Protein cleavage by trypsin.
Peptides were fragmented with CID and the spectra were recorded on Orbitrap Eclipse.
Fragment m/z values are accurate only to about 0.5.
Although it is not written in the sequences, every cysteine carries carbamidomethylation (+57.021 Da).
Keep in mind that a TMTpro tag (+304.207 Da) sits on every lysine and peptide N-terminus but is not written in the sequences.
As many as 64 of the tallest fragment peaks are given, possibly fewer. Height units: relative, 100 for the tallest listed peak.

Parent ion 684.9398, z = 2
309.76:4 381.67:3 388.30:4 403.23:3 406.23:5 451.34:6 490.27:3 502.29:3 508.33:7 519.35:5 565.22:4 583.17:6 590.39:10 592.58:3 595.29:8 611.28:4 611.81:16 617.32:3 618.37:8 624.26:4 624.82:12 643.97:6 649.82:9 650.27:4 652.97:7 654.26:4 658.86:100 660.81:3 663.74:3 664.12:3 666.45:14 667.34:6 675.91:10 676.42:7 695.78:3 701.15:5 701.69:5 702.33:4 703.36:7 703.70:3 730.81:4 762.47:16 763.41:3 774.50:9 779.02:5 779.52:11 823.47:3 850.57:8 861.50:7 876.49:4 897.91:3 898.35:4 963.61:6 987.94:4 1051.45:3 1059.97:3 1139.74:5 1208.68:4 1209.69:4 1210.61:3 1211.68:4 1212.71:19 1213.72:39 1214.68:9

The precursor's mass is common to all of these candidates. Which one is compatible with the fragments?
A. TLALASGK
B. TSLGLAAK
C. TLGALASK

Best fit: A
Matching b and y ions: 13 for A, 6 for B and 5 for C.

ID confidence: 0.99
Annotation: 406.23 b1 | 451.34 y1 | 508.33 y2 | 519.35 b2 | 590.39 b3 | 595.29 y3 | 666.45 y4 | 667.34 y4 iso1 | 675.91 parent-H2O++ | 762.47 y5-NH3 | 763.41 y5-NH3 iso1 | 774.50 b5 | 779.52 y5 | 850.57 y6 | 861.50 b6 | 963.61 y7